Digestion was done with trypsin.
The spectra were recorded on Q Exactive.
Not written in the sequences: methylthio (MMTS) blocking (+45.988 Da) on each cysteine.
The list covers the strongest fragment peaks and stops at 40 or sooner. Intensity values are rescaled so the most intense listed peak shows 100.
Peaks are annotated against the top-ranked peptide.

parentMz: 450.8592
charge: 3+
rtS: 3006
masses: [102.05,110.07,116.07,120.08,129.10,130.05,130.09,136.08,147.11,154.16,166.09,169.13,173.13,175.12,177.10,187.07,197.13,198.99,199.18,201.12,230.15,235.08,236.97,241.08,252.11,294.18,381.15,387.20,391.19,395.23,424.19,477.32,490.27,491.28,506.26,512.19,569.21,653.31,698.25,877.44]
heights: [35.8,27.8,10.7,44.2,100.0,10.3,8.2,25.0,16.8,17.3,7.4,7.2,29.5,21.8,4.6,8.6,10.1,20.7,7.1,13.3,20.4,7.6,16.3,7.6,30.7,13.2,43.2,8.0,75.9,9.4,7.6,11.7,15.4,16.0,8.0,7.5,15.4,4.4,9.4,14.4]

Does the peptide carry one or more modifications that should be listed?
No modifications to list.

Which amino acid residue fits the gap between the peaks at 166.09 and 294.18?
The spacing comes out at 128.09. That corresponds to lysine (K), residue mass 128.09.

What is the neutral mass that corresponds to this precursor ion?
1349.556 Da, the result of (m/z minus 1.00728) times 3.

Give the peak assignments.
y1 (166.09) | y2 (294.18) | y3 (395.23) | y5 (653.31) | b2 (252.11) | b3 (381.15) | b4 (512.19) | b5 (569.21) | b6 (698.25) | y4-H2O (506.26) | b2-NH3 (235.08) | E immonium (102.05) | H immonium (110.07) | F immonium (120.08)

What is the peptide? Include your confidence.
NHEMGEEETKF (confident)

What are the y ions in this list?
y1, y2, y3 and y5.